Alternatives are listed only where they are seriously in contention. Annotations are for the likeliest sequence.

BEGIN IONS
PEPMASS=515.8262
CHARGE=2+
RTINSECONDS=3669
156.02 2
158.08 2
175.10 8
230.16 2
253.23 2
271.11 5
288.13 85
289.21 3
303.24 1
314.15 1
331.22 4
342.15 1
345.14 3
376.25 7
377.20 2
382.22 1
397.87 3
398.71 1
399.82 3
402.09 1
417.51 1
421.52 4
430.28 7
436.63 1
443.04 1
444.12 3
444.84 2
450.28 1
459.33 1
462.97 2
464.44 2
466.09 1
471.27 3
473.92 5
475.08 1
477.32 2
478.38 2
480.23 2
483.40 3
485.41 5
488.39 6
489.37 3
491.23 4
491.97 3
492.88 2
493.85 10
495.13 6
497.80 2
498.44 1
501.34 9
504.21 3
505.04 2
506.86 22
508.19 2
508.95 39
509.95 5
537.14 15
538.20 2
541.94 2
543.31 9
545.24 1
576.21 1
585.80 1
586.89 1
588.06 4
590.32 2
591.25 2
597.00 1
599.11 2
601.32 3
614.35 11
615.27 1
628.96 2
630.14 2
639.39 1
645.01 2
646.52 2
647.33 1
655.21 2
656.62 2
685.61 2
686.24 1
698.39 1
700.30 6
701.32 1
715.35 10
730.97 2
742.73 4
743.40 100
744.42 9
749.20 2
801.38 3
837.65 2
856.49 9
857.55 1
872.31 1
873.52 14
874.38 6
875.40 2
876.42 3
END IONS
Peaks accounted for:
y1 +R 175.10
y2 +L 288.13
y4 +AE 488.39
y5 +L 601.32
y6 +V 700.30
b1 +[TMT6plex]-T 331.22
b2 +V 430.28
b3 +L 543.31
b4 +A 614.35
b5 +E 743.40
b6 +L 856.49
y2-NH3 271.11
y4-NH3 471.27
a5 715.35
parent-H2O++ 506.86
b4 M+1 615.27
y6 M+1 701.32
b5 M+1 744.42
b6 M+1 857.55
Sequence: [TMT6plex]-TVLAELR 99%
Modified residues: a TMT 6/10/11-plex tag on the N-terminus; Molecular formula: C43[13C]4H84N11[15N]O13; Bond coverage: 6 of 6; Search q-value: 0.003; Peptide ends: one end was not made by the enzyme; Residues whose order the peaks leave open: none

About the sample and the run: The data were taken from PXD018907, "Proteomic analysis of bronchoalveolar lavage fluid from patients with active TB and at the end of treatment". Origin (species): Homo sapiens. Sample conditions: material: bronchoalveolar lavage fluid supernatant; mixed groups: active TB pretreatment and end of treatment in one TMT set; extract: albumin and IgG depleted, C18 StageTip fractionated peptides; fraction: fraction 3. The proteins were cleaved with trypsin. Mass spectrometer: Orbitrap Fusion Lumos. Fragmentation method: CID. Fragment masses are of low resolution, good to about 0.5 m/z.